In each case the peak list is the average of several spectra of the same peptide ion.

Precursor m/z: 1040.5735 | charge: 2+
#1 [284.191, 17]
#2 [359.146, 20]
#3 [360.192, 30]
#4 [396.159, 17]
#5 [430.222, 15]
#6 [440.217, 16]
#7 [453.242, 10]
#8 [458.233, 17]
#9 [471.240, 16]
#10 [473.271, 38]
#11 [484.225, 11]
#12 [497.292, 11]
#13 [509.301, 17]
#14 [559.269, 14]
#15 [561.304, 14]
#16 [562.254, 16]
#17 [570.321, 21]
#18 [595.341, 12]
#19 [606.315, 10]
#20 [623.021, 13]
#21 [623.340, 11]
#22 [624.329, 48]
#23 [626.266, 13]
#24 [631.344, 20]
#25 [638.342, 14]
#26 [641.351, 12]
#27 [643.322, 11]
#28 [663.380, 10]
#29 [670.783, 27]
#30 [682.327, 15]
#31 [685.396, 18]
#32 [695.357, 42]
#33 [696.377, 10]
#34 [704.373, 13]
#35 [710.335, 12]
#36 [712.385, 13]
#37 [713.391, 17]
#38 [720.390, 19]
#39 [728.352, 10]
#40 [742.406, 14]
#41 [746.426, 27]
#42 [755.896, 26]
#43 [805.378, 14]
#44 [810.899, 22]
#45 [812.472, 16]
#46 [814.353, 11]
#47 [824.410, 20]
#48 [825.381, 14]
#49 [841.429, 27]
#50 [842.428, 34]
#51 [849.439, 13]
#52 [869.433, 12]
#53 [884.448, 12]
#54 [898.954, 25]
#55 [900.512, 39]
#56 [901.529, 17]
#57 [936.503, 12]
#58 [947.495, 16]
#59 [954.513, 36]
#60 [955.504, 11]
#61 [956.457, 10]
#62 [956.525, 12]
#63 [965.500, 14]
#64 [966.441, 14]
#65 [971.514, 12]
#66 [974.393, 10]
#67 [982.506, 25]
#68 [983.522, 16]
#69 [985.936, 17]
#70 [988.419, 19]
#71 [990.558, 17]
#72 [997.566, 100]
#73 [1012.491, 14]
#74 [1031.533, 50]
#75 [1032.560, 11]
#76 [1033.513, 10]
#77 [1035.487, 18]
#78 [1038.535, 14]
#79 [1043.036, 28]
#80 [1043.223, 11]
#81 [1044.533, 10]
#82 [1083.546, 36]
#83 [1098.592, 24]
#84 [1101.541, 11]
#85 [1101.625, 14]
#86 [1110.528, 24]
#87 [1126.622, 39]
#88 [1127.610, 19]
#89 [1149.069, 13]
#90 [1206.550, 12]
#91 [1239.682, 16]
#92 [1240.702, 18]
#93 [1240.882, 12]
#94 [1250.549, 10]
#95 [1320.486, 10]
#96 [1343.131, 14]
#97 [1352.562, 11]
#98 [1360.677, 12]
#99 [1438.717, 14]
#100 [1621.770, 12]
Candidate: GIIANTAAELEPGVLASIAGGR, 99%
Modifications: none; Theoretical neutral mass: 2079.1324 Da; Matched intensity: 41%; Bonds covered: 12 of 21; Order not shown by the fragments: G1-I2, A4-T6, G13-L15, A16-S17, A19-R22
Peak identities:
- 360.192: y_4
- 473.271: y_5
- 631.344: y_7
- 900.512: y_10
- 997.566: y_11
- 1126.622: y_12
- 1239.682: y_13
- 720.390: y_15++
- 755.896: y_16++
- 898.954: y_19++
- 955.504: y_20++
- 284.191: b_3
- 570.321: b_6
- 641.351: b_7
- 712.385: b_8
- 841.429: b_9
- 954.513: b_10
- 1083.546: b_11
- 623.340: b_7-H2O
- 624.329: b_7-NH3
- 695.357: b_8-NH3
- 824.410: b_9-NH3
- 936.503: b_10-H2O
- 1031.533: parent-H2O++
- 901.529: y_10 13C
- 1127.610: y_12 13C
- 1240.702: y_13 13C

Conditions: The sample material stems from Zea mays. Fragmented by CID.